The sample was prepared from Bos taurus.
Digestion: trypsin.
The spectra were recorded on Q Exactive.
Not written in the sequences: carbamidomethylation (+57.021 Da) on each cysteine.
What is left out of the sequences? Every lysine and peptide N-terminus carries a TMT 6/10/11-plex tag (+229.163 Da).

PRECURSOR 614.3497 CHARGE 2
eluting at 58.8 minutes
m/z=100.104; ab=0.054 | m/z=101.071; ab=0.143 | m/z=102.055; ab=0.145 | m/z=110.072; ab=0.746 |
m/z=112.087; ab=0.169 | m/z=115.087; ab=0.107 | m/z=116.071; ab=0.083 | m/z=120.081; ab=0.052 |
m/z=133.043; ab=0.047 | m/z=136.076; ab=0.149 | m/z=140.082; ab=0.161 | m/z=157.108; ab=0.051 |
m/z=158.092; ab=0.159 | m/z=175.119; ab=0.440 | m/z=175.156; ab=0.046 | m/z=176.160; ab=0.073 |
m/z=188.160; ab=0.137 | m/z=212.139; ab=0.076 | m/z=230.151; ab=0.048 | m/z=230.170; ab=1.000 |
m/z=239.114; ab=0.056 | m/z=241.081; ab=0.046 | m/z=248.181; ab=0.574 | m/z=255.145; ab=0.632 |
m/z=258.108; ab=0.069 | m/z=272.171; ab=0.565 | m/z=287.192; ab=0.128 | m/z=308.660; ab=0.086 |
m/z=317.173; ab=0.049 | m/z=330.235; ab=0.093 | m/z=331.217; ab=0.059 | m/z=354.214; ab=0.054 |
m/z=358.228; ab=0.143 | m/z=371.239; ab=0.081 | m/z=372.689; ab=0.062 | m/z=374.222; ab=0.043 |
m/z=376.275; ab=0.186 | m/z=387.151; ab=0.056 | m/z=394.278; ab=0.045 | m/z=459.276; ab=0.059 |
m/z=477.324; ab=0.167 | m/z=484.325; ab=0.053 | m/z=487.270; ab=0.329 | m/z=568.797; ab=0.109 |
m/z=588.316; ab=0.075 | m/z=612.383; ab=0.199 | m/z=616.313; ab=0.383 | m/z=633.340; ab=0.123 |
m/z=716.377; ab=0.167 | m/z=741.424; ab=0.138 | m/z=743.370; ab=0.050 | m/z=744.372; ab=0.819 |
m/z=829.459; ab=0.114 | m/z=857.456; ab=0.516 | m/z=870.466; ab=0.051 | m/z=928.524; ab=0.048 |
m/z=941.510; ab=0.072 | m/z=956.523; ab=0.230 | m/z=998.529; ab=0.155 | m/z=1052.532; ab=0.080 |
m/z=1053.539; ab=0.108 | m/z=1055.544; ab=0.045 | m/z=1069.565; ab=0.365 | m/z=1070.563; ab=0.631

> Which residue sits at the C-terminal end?
Residue: arginine (R).

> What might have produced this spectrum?
#1 GAEEQLVPR, very strong, 99%

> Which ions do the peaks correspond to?
230.170 = whole tag | 744.372 = b(5) | 255.145 = y(2)-NH3 | 272.171 = y(2) | 857.456 = b(6) | 175.119 = y(1) | 616.313 = b(4) | 487.270 = b(3) | 956.523 = b(7) | 612.383 = y(5) | 112.087 = immonium R-NH3 | 716.377 = a(5) | 158.092 = y(1)-NH3 | 102.055 = immonium E | 358.228 = b(2) | 101.071 = immonium Q | 741.424 = y(6) | 287.192 = b(1) | 829.459 = a(6) | 330.235 = a(2) | 371.239 = y(3) | 588.316 = a(4) | 941.510 = y(8) | 258.108 = internal EQ | 459.276 = a(3) | 387.151 = internal EEQ | 354.214 = y(3)-NH3 | 484.325 = y(4) | 870.466 = y(7) | 157.108 = y(1)-H2O | 928.524 = a(7)

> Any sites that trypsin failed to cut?
Zero.

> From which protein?
Alpha-1B-glycoprotein (A1BG, Q2KJF1), residues 249 to 257.